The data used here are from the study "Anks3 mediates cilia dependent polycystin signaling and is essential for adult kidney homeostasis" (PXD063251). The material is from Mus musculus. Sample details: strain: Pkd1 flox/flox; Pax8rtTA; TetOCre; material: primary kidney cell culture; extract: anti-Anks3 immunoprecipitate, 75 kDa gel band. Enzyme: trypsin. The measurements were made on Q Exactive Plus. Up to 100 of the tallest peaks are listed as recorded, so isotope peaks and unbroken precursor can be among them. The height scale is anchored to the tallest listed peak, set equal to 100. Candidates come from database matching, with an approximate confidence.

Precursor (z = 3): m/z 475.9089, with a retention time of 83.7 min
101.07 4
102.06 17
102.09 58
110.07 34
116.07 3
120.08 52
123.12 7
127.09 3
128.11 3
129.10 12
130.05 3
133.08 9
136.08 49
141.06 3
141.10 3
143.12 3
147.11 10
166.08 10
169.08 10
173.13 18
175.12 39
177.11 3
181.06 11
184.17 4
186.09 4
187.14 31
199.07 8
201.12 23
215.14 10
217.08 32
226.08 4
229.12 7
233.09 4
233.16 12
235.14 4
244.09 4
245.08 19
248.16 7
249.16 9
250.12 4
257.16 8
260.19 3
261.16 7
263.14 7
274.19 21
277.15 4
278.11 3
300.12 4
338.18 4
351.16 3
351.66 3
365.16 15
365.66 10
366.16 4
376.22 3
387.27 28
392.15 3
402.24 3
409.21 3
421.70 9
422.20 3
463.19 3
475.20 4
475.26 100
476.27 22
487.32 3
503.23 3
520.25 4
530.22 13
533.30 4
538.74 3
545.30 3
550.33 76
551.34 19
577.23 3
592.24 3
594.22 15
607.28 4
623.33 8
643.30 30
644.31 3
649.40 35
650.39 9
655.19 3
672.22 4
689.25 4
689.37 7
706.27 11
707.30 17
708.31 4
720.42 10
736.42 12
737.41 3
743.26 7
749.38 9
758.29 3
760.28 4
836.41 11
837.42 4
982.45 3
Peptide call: ANNYNEAVYLVR (0.99)
Error: +0.0 ppm
Matched intensity: 29%
Cleavages seen: 10 of 11
Source protein: Nuclear cap-binding protein subunit 1 (Ncbp1, Q3UYV9)
Taxon: Mus musculus
Matched peaks: 175.12 -> y1; 274.19 -> y2; 387.27 -> y3; 550.33 -> y4; 649.40 -> y5; 720.42 -> y6; 186.09 -> b2; 300.12 -> b3; 463.19 -> b4; 577.23 -> b5; 706.27 -> b6; 257.16 -> y2-NH3; 533.30 -> y4-NH3; 689.25 -> b6-NH3; 760.28 -> b7-NH3; 376.22 -> internal VYL; 392.15 -> internal NNY; 102.06 -> immonium E; 136.08 -> immonium Y; 551.34 -> y4 iso1